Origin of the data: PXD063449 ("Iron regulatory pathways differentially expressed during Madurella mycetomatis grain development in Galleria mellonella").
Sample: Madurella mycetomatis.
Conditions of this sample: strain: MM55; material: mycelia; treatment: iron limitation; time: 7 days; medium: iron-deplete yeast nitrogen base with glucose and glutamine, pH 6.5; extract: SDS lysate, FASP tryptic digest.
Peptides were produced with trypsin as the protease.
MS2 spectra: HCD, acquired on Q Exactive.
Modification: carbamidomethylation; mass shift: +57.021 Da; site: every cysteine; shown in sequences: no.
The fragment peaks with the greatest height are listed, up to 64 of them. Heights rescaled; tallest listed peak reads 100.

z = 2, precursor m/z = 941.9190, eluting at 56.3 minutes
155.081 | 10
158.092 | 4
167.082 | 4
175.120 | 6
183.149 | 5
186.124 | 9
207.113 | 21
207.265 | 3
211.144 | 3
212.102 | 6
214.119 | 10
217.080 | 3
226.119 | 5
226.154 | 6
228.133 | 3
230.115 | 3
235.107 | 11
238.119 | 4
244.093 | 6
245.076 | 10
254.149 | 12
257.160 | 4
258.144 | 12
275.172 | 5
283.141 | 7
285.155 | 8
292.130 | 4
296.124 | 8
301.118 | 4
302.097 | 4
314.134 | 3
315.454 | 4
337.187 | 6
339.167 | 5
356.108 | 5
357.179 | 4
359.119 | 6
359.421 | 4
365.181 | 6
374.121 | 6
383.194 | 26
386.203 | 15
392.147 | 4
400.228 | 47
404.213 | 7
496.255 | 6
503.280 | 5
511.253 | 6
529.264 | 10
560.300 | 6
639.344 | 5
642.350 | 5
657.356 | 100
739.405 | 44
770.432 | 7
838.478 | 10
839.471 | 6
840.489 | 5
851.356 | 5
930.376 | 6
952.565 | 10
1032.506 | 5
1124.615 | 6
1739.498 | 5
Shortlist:
  SFGGEDEEDFIPGVEQK | high, 99%
Elemental formula: C82H119N19O32 | Monoisotopic mass: 1881.8269 Da | Intensity explained: 48% | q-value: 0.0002 | Observed mass: 1881.823 Da | Residues whose order the peaks leave open: S1-F2, G4-F10, Q16-K17
Annotated peaks: 207.113 a2, 235.107 b2, 244.093 internal GGE, 254.149 internal PGV, 257.160 y2-H2O, 258.144 y2-NH3, 275.172 y2, 292.130 b3, 302.097 internal GED, 339.167 internal VEQ-H2O, 356.108 internal EDE-H2O, 357.179 internal VEQ, 359.119 internal GGED, 374.121 internal EDE, 383.194 internal PGVE, 386.203 y3-H2O, 392.147 internal EDF, 404.213 y3, 503.280 y4, 511.253 internal PGVEQ, 560.300 y5, 639.344 y6-H2O, 657.356 y6, 770.432 y7